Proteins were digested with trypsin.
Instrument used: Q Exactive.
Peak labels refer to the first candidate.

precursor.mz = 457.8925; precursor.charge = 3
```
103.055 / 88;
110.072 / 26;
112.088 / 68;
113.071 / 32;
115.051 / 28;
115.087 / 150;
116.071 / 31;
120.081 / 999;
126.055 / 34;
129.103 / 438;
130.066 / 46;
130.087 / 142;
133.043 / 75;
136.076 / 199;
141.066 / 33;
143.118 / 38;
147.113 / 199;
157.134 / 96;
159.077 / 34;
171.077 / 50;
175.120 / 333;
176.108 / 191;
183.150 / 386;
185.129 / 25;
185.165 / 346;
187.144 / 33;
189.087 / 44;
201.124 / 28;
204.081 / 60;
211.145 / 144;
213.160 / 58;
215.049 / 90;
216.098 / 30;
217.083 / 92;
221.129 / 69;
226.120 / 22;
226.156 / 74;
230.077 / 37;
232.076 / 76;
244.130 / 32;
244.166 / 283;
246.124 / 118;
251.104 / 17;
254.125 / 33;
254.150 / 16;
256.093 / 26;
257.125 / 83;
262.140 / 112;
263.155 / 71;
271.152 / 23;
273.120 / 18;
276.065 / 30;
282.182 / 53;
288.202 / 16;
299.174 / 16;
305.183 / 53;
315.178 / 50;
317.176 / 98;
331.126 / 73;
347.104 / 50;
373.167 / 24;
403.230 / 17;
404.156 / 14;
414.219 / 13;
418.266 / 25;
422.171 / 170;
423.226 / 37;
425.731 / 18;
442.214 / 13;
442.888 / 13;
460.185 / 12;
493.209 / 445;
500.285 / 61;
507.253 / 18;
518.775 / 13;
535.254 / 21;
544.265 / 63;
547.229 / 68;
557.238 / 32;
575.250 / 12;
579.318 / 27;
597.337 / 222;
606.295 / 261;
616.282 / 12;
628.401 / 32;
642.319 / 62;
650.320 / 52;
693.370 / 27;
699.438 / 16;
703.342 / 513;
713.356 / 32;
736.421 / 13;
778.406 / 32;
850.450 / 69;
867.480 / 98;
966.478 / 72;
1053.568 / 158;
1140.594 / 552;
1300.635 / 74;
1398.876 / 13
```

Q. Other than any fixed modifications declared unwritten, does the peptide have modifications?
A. Modified: yes (carbamidomethylation on C2).

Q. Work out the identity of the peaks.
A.
175.12 → y1
403.23 → y3
500.29 → y4
597.34 → y5
299.17 → y5^2
867.48 → y7
1053.57 → y8
1140.59 → y9
1300.64 → y10
232.08 → b2
273.12 → y2-NH3
736.42 → y6-NH3
850.45 → y7-NH3
425.73 → y7-NH3^2
518.78 → y8-NH3^2
204.08 → a2
112.09 → R-NH3 immonium
133.04 → C(cam) immonium

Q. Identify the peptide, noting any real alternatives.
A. AC(cam)SWNRPPIDR [99%]
Probably mixed in: TDAPLITGK (2+), giving y1 147.11, b2 217.08, y3 305.18, y4 418.27, y6 628.40, y7 699.44